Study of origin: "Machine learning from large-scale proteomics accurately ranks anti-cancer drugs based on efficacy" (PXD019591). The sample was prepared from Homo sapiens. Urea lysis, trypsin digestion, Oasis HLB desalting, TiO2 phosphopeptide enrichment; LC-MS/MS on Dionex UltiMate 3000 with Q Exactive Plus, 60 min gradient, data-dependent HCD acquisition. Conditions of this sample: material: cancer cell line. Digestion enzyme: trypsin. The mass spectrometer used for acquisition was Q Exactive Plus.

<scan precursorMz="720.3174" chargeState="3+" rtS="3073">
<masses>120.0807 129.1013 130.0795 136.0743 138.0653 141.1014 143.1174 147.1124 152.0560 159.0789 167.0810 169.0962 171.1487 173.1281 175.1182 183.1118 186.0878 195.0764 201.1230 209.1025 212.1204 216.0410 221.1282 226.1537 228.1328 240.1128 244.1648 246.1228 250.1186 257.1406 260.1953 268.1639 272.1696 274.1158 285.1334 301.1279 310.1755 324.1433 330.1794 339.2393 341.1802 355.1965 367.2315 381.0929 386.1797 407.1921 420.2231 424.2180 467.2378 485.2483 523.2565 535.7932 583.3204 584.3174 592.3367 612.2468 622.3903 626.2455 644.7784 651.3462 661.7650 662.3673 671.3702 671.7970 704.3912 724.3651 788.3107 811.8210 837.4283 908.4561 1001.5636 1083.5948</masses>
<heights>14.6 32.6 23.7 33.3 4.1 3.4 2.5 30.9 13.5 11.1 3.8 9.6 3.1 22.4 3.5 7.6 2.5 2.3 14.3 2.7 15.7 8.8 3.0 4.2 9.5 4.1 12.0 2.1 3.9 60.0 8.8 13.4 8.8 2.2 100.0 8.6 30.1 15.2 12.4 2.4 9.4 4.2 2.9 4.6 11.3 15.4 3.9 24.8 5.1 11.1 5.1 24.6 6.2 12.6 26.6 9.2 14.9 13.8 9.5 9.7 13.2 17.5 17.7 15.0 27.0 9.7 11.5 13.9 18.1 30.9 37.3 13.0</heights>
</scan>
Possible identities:
- HFTVVGDDY(ph)HAWNINYK, probability 0.99
Elemental formula: C97H132N25O30P; Calculated monoisotopic mass: 2157.9310 Da; Explained intensity: 58%; Order not shown by the fragments: H1-F2, G6-D8
What each peak is: y1 at 147.1124 | y2 at 310.1755 | y3 at 424.2180 | y5 at 651.3462 | y6 at 837.4283 | y7 at 908.4561 | y8^2 at 523.2565 | y9^2 at 644.7784 | y12^2 at 788.3107 | b2 at 285.1334 | b3 at 386.1797 | b4 at 485.2483 | b5 at 584.3174 | b10^2 at 626.2455 | b11^2 at 661.7650 | b13^2 at 811.8210 | y1-H2O at 129.1013 | y3-NH3 at 407.1921 | b4-H2O at 467.2378 | a2 at 257.1406 | int. TV-CO at 173.1281 | int. TV-H2O at 183.1118 | int. TV at 201.1230 | int. HA at 209.1025 | int. NI at 228.1328 | int. WN at 301.1279 | int. Y(ph)H at 381.0929 | immonium F at 120.0807 | immonium Y at 136.0743 | immonium Y(ph) at 216.0410